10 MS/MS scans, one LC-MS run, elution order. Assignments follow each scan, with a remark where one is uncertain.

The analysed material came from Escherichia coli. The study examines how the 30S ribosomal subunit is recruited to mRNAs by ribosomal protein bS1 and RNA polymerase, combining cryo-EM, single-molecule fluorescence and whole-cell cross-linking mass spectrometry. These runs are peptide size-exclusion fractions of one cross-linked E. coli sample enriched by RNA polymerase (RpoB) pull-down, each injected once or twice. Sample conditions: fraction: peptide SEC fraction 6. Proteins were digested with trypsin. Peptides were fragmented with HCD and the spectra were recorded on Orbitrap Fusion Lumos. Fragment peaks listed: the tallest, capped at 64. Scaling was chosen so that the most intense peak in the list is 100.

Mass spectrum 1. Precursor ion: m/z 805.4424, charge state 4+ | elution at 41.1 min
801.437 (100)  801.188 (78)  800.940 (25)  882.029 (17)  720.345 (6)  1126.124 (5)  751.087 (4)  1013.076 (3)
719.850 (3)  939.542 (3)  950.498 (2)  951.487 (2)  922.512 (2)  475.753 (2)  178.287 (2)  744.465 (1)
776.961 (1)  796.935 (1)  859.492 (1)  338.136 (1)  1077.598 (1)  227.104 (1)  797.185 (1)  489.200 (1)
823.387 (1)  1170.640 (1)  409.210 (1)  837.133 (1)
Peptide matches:
* QPEVKEEKPEFDPILLRPVDDLE(+14.02)LTVR (long shot)
Assignments: internal PE (227.104) | b3-NH3 (338.136) | b8-H2O^2+ (475.753) | internal PEFD (489.200) | b12-H2O^2+ (719.850) | b12-NH3^2+ (720.345) | y6 (744.465) | y19^3+ (751.087) | y13^2+ (776.961) | prec-H2O^4+ (800.940) | prec-NH3^4+ (801.188) | prec-NH3^4+ iso1 (801.437) | b7-NH3 (823.387) | y7 (859.492) | y15^2+ (882.029) | y23^3+ (922.512) | y16^2+ (939.542) | b8-H2O (950.498) | b8-NH3 (951.487) | y17^2+ (1013.076) | y18^2+ (1077.598) | y19^2+ (1126.124) | y10 (1170.640)

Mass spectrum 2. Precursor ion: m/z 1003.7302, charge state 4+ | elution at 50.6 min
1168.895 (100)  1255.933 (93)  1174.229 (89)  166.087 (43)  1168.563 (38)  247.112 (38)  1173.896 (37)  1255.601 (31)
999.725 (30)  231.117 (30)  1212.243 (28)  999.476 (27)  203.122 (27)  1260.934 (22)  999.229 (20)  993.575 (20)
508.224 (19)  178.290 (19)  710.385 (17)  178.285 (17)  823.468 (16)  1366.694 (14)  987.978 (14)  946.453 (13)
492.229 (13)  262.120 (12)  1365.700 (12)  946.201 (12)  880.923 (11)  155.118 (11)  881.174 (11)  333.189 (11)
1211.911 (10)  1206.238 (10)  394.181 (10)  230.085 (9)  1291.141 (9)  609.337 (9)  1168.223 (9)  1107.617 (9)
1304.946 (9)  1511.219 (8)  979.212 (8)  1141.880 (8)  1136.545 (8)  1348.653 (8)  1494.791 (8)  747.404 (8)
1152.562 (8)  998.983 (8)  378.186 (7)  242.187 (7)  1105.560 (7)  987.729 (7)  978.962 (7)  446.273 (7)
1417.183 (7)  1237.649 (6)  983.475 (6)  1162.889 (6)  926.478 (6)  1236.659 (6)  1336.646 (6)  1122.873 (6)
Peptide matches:
* VM(+15.99)FNPGDTITSHDGWQMQVEEVKEEN(+0.98)GLLTYIGTR (toss-up)
Assignments: b2 (247.112) | internal FN (262.120) | y3 (333.189) | b3 (394.181) | y4 (446.273) | b4 (508.224) | y5 (609.337) | y6 (710.385) | y7 (823.468) | y16^2+ (926.478) | y34^4+ (978.962) | y34^4+ iso1 (979.212) | prec-CH4SO^4+ (987.729) | prec-CH4SO^4+ iso1 (987.978) | y9 (993.575) | prec-H2O^4+ (999.229) | prec-NH3^4+ (999.476) | prec-NH3^4+ iso1 (999.725) | y19^2+ (1105.560) | y30^3+ (1136.545) | y31^3+ (1168.895) | y11 (1237.649) | y33^3+ (1255.933) | y22^2+ (1291.141) | y34^3+ (1304.946) | y23^2+ (1348.653) | y12 (1366.694) | y24^2+ (1417.183) | y13 (1494.791) | y26^2+ (1511.219)

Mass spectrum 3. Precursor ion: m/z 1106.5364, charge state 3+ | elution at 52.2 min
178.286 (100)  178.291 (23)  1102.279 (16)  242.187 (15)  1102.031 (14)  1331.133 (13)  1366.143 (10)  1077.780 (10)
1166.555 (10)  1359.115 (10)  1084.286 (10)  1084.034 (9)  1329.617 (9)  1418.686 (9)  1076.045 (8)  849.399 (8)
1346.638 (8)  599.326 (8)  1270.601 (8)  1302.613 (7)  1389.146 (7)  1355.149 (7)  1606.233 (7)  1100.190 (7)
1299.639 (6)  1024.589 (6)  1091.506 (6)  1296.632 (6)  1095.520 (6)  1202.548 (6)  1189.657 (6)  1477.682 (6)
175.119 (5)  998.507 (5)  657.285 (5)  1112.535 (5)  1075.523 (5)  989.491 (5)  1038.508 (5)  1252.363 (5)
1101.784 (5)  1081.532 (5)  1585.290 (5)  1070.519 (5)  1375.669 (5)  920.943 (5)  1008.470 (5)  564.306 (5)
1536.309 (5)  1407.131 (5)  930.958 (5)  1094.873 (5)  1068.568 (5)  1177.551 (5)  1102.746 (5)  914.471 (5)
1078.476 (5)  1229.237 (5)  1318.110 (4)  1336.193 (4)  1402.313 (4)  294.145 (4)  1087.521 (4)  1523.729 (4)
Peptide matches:
* RDSHPMAVMC(+57.02)GITGALAAFYHDSLDVNNPR at M+2 (toss-up)
Assignments: y1 (175.119) | y5 (599.326) | b16^2+ (849.399) | y8 (914.471) | prec-NH3^3+ (1100.190) | y10 (1166.555) | y24^2+ (1296.632) | y11 (1329.617) | b25^2+ (1359.115)

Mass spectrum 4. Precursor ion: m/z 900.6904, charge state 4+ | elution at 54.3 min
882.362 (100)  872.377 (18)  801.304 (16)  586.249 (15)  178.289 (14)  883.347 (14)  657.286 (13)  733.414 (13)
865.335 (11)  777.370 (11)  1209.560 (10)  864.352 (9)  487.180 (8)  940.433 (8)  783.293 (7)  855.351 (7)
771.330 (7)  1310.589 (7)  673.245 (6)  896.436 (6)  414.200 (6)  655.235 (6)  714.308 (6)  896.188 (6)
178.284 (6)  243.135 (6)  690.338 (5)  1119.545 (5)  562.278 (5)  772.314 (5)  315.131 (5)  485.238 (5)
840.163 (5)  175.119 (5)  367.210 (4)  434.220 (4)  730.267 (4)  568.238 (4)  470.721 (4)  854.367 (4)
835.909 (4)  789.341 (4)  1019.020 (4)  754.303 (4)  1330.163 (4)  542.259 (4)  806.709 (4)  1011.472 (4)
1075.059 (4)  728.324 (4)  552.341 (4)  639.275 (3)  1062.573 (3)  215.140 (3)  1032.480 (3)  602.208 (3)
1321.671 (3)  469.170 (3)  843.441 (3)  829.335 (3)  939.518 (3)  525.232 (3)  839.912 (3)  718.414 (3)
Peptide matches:
* LEPIVSVLQSDPEQFEQLKEDYAYSQQMQR at M+1 (likely)
* LEPIVSVLQ(+0.98)SDPEQFEQLKEDYAYSQQMQR (long shot)
Either deamidation, or the instrument picked a heavier isotope.
From protein: Chromosome partition protein MukB (mukB, Q8XDG0)
Assignments, assuming the first: y1 (175.119) | a2 (215.140) | b2 (243.135) | y3 (434.220) | y7^2+ (470.721) | b5 (552.341) | y4 (562.278) | y5 (690.338) | y6 (777.370) | y19^3+ (806.709) | y28^4+ (839.912) | y28^4+ iso1 (840.163) | prec-NH3^4+ (896.188) | prec-NH3^4+ iso1 (896.436) | y7 (940.433) | y8 (1011.472) | y16^2+ (1032.480) | y28^3+ (1119.545) | y19^2+ (1209.560) | y21^2+ (1310.589) | b23^2+ (1330.163)

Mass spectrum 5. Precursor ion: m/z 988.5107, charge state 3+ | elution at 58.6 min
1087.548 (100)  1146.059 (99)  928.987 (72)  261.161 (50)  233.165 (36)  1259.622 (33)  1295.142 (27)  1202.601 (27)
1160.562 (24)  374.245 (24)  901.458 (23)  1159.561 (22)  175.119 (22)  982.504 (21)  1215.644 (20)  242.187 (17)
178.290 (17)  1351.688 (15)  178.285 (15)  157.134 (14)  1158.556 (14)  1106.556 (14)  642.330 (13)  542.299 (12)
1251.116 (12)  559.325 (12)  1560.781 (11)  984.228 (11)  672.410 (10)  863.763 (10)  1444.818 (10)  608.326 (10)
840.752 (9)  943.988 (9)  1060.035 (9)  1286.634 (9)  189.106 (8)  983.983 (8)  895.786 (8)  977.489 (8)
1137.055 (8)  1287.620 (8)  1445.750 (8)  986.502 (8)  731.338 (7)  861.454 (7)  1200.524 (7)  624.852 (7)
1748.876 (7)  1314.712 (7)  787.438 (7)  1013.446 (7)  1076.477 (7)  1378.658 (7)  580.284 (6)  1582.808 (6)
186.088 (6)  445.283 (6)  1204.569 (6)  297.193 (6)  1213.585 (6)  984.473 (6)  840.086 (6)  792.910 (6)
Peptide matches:
* FLLANLN(+0.98)GFDPAKDMVKPEEMVVLDR at M+1 (very likely)
Mods: deamidation on N7
From protein: Isoleucine--tRNA ligase (ileS, Q8XA49)
Assignments: y1 (175.119) | internal AN (186.088) | a2 (233.165) | b2 (261.161) | internal PAK (297.193) | b3 (374.245) | b4 (445.283) | b5-NH3 (542.299) | b5 (559.325) | y10^2+ (608.326) | internal PAKDMV (642.330) | b6 (672.410) | b7 (787.438) | y7 (861.454) | y23^3+ (863.763) | y24^3+ (901.458) | y16^2+ (928.987) | y17-H2O^2+ (977.489) | prec-NH3^3+ (982.504) | y17^2+ (986.502) | y18^2+ (1060.035) | y9 (1087.548) | b10 (1106.556) | y20-H2O^2+ (1137.055) | y20^2+ (1146.059) | y21^2+ (1202.601) | y10 (1215.644) | y22-NH3^2+ (1251.116) | y22^2+ (1259.622) | y23-NH3^2+ (1286.634) | y23^2+ (1295.142) | y11 (1314.712) | y24^2+ (1351.688) | y12 (1445.750) | y13 (1560.781)

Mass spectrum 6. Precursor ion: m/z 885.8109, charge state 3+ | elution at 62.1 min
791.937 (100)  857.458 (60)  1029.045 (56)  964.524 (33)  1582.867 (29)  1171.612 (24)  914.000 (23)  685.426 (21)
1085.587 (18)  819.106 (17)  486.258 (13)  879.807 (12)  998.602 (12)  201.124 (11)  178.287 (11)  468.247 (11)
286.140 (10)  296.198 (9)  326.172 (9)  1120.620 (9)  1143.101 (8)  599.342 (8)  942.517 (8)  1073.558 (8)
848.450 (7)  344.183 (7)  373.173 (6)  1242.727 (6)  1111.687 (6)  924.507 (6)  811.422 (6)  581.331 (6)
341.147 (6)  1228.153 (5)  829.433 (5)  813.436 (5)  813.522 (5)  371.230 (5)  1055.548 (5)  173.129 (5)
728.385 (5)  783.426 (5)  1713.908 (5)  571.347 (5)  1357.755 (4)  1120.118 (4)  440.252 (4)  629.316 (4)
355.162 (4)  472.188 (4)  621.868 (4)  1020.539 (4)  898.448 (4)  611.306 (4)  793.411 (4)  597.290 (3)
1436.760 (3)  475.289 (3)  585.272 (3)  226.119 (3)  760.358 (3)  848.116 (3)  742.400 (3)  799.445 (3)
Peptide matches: no reliable match

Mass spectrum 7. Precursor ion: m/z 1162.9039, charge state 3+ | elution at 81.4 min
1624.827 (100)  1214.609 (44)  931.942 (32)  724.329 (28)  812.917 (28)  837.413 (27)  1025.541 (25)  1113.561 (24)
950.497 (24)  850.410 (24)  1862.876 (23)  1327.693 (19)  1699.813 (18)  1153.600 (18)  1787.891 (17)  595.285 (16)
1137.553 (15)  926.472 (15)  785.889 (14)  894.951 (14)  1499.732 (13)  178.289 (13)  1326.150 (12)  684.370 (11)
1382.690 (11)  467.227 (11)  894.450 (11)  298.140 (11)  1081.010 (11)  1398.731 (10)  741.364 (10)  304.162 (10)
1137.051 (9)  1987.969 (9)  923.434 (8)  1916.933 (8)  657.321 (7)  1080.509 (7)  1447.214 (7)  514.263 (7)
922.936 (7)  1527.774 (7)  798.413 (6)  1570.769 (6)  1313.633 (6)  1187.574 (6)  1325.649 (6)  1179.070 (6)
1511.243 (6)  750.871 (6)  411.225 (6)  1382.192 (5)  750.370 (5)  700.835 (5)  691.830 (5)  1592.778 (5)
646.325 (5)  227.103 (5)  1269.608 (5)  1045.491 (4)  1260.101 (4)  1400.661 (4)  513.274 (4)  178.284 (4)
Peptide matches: unassigned

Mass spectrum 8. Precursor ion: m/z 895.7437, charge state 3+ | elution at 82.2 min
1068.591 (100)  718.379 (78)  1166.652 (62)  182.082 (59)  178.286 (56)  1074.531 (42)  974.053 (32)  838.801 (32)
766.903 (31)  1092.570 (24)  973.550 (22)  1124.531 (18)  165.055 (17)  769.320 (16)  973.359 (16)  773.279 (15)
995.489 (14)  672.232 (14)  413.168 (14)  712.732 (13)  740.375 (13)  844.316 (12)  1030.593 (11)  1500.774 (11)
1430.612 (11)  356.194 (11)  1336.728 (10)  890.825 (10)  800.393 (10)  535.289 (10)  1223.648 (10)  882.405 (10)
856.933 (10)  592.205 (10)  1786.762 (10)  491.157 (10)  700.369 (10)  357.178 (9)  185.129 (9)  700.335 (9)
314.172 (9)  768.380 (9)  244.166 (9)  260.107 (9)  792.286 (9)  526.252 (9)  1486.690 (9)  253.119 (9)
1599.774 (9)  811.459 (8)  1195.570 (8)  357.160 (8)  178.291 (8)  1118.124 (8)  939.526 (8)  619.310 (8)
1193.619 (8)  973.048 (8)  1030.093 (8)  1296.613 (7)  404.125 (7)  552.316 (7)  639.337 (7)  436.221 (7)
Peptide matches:
* LAEVTGFPC(+57.02)VPAEDLIEATSDC(+57.02)GAY (near certain)
Mods: carbamidomethylation on C9 and carbamidomethylation on C22
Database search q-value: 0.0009
From protein: Aspartate ammonia-lyase (aspA, Q8XDS0)
Peptide ends: one end was not made by the enzyme
Assignments: y1 (182.082) | b2 (185.129) | y2 (253.119) | b3 (314.172) | internal PC(+57.02)V (357.160) | internal DC(+57.02)GA (404.125) | internal PAED (413.168) | internal PAEDL (526.252) | internal PAEDLI (639.337) | y6 (672.232) | b7-H2O (700.369) | b7 (718.379) | y7 (773.279) | y8 (844.316) | y9 (973.359) | b10 (1074.531) | b14 (1486.690) | b15 (1599.774)

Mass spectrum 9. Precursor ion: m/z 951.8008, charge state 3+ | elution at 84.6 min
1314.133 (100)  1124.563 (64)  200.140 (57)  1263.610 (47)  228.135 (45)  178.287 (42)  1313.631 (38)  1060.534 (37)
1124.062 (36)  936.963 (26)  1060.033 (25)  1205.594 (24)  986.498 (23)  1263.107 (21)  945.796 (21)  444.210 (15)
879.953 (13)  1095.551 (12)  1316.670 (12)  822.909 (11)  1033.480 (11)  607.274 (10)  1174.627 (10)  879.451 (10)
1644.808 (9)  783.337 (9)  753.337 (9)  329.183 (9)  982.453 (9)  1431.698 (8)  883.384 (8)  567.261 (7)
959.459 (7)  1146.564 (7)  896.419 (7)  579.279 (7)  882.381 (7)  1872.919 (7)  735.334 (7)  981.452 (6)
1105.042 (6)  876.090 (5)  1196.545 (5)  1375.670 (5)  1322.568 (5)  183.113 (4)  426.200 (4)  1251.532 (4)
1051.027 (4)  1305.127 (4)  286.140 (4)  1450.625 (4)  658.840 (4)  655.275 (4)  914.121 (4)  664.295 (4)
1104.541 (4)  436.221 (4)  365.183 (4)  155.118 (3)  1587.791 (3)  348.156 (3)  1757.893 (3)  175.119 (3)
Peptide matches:
* NLTDYGAFVDLGGVDGLLHITDMAW(+31.99)K (very likely)
Mods: dioxidation on W25
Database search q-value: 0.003
From protein: Small ribosomal subunit protein bS1 (rpsA, P0AG69)
Assignments: a2 (200.140) | b2 (228.135) | internal DLG (286.140) | b3 (329.183) | y2-NH3 (348.156) | y2 (365.183) | b4-H2O (426.200) | y3 (436.221) | b4 (444.210) | y4 (567.261) | a5 (579.279) | b5 (607.274) | y11^2+ (658.840) | b6 (664.295) | b7 (735.334) | y6 (783.337) | y15^2+ (822.909) | y24^3+ (876.090) | y16^2+ (879.451) | y16^2+ iso1 (879.953) | y7 (896.419) | y17^2+ (936.963) | prec-H2O^3+ (945.796) | y18^2+ (986.498) | y8 (1033.480) | y19-H2O^2+ (1051.027) | y19^2+ (1060.033) | y19^2+ iso1 (1060.534) | y20^2+ (1095.551) | y21^2+ (1124.062) | y21^2+ iso1 (1124.563) | y9 (1146.564) | y22^2+ (1205.594) | y23^2+ (1263.107) | y23^2+ iso1 (1263.610) | y24-NH3^2+ (1305.127) | y24^2+ (1313.631) | y24^2+ iso1 (1314.133) | y11 (1316.670) | y12 (1431.698) | y14 (1587.791) | y15 (1644.808) | y16 (1757.893) | y17 (1872.919)

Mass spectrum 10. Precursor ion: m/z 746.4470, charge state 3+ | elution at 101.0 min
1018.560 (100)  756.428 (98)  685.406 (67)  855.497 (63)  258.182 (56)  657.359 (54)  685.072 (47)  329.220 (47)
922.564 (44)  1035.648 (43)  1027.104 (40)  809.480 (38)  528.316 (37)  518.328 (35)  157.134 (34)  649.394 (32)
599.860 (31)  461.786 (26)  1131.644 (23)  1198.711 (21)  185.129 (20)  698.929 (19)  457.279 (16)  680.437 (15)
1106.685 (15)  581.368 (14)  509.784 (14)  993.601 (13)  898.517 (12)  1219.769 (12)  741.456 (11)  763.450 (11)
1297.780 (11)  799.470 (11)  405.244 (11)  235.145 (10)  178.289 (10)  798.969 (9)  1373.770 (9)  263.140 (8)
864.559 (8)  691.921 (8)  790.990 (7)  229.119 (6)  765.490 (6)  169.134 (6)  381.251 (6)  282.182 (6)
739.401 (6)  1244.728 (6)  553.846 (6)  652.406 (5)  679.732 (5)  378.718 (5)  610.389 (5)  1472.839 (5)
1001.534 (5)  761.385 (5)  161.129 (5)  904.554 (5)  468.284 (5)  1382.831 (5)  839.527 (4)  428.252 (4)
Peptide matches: no peptide assigned